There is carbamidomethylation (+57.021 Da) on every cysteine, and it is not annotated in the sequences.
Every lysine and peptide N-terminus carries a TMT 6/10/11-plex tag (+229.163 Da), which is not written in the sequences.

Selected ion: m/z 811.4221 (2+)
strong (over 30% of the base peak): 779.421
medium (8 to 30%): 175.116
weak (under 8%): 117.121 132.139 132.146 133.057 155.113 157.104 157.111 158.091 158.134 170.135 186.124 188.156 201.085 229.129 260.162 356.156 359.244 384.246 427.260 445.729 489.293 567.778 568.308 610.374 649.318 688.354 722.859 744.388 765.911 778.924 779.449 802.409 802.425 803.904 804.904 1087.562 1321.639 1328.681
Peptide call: AM(+15.99)SGGALTAEELAR, fairly high, 90%
Molecular formula: C64[13C]4H117N18[15N]O24S; Precursor error: -2.9 ppm; Backbone bonds with an ion: 6 of 13; Measured neutral mass: 1620.830 Da; Stretches of unproven order: M2-S3, A6-T8, A9-E11, L12-A13
Identified fragments: 158.091 -> y1-NH3 | 175.116 -> y1 | 229.129 -> y2-NH3 | 359.244 -> y3 | 649.318 -> b5 | 688.354 -> y6 | 779.421 -> prec-CH4SO 2+ | 802.425 -> prec-H2O 2+ | 1087.562 -> y11 | 1321.639 -> y13

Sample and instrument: Conditions of this sample: organism: Haematococcus pluvialis; material: extracellular vesicles from culture medium; treatment: high light (350 µmol/m2/s) and sodium acetate (45 mM) stress; extract: exosome protein extraction kit, tryptic peptides; method: TMT labelling, HPLC fractionation, LC-MS/MS. The proteins had been digested by trypsin.